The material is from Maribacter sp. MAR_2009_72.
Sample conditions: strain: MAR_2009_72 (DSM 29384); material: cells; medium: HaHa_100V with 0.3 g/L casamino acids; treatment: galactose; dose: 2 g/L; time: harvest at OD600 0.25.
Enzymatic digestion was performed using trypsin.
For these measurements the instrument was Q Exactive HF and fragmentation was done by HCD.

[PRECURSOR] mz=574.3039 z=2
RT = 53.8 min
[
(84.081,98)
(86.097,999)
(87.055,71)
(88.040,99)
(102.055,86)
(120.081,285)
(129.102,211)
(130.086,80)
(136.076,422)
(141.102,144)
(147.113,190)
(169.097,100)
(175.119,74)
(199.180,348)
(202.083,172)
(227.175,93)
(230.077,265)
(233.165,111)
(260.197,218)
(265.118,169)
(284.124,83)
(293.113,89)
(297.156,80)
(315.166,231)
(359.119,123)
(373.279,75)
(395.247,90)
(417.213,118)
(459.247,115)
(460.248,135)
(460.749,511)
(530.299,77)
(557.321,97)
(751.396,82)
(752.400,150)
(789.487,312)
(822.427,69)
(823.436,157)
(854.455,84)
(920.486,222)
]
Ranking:
#1 NDEPTFAILK - 99%
Elemental formula: C52H82N12O17
Calculated mass: 1146.5921 Da
Precursor error: +1.0 ppm
Share of listed intensity explained: 56%
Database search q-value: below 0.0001
Order not fixed by the main ion series: N1-D2, P4-A7
What each peak is: immonium L/I 86.097 | int. IL-CO 199.180 | y7 789.487 | immonium F 120.081 | b2 230.077 | y2 260.197 | y1-H2O 129.102 | y1 147.113 | a2 202.083 | b3 359.119 | int. PTFA 417.213 | immonium D 88.040 | immonium K-NH3 84.081 | int. IL 227.175 | y7(2+) 395.247 | immonium E 102.055 | y1-NH3 130.086 | int. PTFAI 530.299 | y3 373.279 | a1 87.055